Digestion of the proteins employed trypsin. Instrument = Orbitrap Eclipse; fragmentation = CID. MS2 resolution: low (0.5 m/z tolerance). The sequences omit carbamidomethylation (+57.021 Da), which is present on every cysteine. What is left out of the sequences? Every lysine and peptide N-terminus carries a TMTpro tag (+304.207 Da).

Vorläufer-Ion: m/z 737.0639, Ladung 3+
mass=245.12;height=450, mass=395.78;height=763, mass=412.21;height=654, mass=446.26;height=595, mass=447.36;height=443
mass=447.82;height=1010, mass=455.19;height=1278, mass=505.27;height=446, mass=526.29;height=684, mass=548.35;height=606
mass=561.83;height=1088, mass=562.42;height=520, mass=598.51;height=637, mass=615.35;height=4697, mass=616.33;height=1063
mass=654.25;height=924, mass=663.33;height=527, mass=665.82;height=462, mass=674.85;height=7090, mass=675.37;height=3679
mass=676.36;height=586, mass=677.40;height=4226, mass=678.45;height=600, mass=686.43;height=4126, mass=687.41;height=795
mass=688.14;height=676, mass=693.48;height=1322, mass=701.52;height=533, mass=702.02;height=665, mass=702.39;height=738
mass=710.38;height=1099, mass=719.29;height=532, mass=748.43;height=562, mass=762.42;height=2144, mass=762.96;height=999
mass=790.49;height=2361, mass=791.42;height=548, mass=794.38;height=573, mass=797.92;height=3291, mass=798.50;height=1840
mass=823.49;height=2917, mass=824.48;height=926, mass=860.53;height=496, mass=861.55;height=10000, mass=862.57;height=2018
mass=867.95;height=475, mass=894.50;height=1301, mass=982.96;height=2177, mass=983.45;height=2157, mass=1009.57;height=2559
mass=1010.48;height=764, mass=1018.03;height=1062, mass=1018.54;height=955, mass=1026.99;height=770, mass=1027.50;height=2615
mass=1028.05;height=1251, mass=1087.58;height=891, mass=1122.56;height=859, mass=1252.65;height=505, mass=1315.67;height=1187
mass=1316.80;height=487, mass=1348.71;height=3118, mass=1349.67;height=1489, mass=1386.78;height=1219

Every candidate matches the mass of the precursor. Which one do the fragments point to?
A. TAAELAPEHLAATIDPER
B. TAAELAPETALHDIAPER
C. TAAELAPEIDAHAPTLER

Select C (TAAELAPEIDAHAPTLER).

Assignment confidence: high
Peak assignments: 615.35: y5, 686.43: y6, 823.49: y7, 894.50: y8, 447.82: y8^2+, 1009.57: y9, 505.27: y9^2+, 1122.56: y10, 561.83: y10^2+, 1348.71: y12, 674.85: y12^2+, 710.38: y13^2+, 548.35: b3, 677.40: b4, 790.49: b5, 861.55: b6, 1087.58: b8, 1315.67: b10, 1386.78: b11, 762.42: b12^2+, 797.92: b13^2+, 1018.03: b17^2+, 665.82: y12-H2O^2+, 701.52: y13-H2O^2+, 616.33: y5 iso1, 678.45: b4 iso1, 687.41: y6 iso1, 791.42: b5 iso1, 824.48: y7 iso1, 862.57: b6 iso1, 1010.48: y9 iso1, 1316.80: b10 iso1, 1349.67: y12 iso1